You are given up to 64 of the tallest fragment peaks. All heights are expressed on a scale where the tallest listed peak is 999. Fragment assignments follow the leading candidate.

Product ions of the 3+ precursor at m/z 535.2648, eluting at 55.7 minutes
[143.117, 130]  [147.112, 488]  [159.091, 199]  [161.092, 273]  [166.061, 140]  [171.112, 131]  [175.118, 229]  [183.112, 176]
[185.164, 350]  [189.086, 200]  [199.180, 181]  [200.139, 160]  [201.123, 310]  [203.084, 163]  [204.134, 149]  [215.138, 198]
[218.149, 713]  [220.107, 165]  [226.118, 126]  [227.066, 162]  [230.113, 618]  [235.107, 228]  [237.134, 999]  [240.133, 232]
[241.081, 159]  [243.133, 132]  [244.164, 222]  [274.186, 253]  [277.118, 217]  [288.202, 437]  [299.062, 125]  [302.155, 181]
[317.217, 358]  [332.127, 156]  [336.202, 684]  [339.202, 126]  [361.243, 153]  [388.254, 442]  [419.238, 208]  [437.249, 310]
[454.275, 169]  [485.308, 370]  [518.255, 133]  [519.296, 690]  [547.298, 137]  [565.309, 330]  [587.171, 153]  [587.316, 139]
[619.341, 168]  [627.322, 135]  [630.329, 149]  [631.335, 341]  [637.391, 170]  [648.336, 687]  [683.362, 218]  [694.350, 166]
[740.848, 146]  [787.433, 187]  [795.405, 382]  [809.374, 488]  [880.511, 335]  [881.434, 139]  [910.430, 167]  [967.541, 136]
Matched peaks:
  147.11 y1
  218.15 y2
  317.22 y3
  388.25 y4
  519.30 y5
  648.34 y6
  795.41 y7
  910.43 y8
  237.13 b2
  336.20 b3
  437.25 b4
  565.31 b5
  694.35 b6
  809.37 b7
  200.14 y2-H2O
  201.12 y2-NH3
  630.33 y6-H2O
  419.24 b4-H2O
  547.30 b5-H2O
  143.12 int. AV-CO
  171.11 int. AV
  203.08 int. MA
  230.11 int. TQ
  277.12 int. FE
  302.16 int. MAV
  332.13 int. EMA
Best hit: VHVTQEDFEMAVAK - 99%
Modified residues: none | Formula: C70H110N18O23S | Calculated mass: 1602.7712 Da | Error: +0.9 ppm | Explained intensity: 56% | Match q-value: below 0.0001 | Observed mass: 1602.773 Da | Order taken from the database: V1-H2

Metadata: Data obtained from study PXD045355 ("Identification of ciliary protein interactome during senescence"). The sample comes from Homo sapiens. The study asks how the ciliary protein FBF1 moves from the ciliary base to the nucleus during senescence in stressed renal epithelial cells. BirA-based proximity labelling with FBF1 as bait (compared with BirA alone) was done in unirradiated cells and 10 days after ionizing radiation. APEX2 proximity labelling with CENEXIN1 (ODF2) as bait (compared with APEX2 alone) identified further interactors. For digestion, trypsin was used. Source instrument: Q Exactive.